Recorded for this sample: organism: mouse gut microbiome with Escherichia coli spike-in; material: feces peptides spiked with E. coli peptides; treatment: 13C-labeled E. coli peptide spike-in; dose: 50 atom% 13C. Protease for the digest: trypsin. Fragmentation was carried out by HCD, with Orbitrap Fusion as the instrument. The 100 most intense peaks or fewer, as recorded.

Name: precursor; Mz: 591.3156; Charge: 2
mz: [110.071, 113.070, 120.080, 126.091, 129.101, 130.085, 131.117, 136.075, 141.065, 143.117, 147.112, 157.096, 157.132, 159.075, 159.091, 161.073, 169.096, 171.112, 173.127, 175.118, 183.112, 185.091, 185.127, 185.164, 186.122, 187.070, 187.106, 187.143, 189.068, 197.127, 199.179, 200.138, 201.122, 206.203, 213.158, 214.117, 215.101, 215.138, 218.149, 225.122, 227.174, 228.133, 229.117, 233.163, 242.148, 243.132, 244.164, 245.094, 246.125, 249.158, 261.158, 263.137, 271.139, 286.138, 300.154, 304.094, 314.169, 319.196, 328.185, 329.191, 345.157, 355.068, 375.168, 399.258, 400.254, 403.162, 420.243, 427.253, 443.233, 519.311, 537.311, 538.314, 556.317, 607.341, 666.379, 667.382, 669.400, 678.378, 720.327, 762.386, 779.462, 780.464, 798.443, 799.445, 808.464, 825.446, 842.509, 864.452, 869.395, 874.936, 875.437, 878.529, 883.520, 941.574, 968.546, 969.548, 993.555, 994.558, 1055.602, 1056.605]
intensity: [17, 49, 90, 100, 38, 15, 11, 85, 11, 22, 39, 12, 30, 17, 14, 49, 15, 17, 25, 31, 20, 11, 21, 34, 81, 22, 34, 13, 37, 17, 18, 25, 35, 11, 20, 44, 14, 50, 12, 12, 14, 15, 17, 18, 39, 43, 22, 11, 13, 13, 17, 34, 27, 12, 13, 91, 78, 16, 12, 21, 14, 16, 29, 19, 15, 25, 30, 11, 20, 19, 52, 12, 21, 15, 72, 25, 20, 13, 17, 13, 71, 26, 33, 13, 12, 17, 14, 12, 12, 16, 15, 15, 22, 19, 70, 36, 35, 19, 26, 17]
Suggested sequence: GMDVIFVTTAK (confidence 99%)
PTMs: none
Chemical formula: C53H88N12O16S
Share of listed intensity explained: 31%
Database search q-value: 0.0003
Neutral mass: 1180.617 Da
Order not fixed by the main ion series: G1-M2
Peak labels: 120.080: immonium F, 129.101: y1-H2O, 130.085: y1-NH3, 147.112: y1, 161.073: a2, 189.068: b2, 200.138: y2-H2O, 201.122: y2-NH3, 218.149: y2, 304.094: b3, 319.196: y3, 328.185: int DVI, 375.168: a4, 403.162: b4, 420.243: y4, 519.311: y5, 666.379: y6, 667.382: y6 13C, 762.386: b7, 779.462: y7, 780.464: y7 13C, 878.529: y8, 993.555: y9, 994.558: y9 13C